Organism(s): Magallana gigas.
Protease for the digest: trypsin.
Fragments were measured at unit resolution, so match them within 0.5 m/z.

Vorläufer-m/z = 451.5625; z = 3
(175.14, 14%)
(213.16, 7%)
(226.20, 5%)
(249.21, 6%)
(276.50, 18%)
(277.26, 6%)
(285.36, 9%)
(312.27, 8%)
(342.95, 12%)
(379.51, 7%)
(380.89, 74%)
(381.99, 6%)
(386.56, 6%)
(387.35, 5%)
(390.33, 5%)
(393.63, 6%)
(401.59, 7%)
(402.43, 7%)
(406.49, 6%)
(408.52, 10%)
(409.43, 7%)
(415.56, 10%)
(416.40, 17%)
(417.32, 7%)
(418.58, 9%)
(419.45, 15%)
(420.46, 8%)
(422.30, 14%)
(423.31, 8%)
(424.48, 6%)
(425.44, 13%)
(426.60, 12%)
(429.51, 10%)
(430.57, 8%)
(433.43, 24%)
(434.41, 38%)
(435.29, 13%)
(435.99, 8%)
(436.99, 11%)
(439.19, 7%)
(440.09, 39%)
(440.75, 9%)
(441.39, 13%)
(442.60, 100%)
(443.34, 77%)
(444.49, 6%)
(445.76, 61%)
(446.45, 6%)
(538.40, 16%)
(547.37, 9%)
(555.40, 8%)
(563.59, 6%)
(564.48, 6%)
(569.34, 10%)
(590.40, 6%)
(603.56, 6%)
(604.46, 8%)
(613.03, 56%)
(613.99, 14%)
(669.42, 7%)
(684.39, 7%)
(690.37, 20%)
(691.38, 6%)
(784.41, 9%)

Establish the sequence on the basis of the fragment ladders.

The precursor ion at m/z 451.5625 carries charge 3+, so its neutral mass is 1351.666 Da.

y series, read from the C-terminus, starting from water plus a proton (19.018):
y1 175.14: +156.12 = R
y2 312.27: +137.13 = H
y3 441.39: +129.12 = E
y4 569.34: +127.95 = K/Q
y5 684.39: +115.05 = D
From: last y ion; to: whole peptide (MH+); difference: 668.28 = a stretch that the mass alone does not identify

b series from the N-terminal end, starting value H+ (1.007):
b2 226.20: +225.19 = a gap consistent with K/Q + P
b4 425.44: +199.24 = a gap consistent with A + K/Q
b5 538.40: +112.96 = L/I
b6 669.42: +131.02 = M
b7 784.41: +114.99 = D

What the steps support is [225.19][199.24]LMD(K/Q)EHR; they leave the rest open. L = Leu or Ile.

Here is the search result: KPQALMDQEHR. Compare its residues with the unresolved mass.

Gap 225.19 -> KP (225.148)
Gap 199.24 -> QA (199.096)
Peptide mass: 1351.667 Da (calculated).

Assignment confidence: high
Fragment matches:
- y1+, 175.14
- y2+, 312.27
- y3+, 441.39
- y4+, 569.34
- y4++, 285.36
- y5+, 684.39
- y5++, 342.95
- y6++, 408.52
- y9++, 564.48
- y10++, 613.03
- b2+, 226.20
- b4+, 425.44
- b4++, 213.16
- b5+, 538.40
- b6+, 669.42
- b7+, 784.41
- precursor-H2O+++, 445.76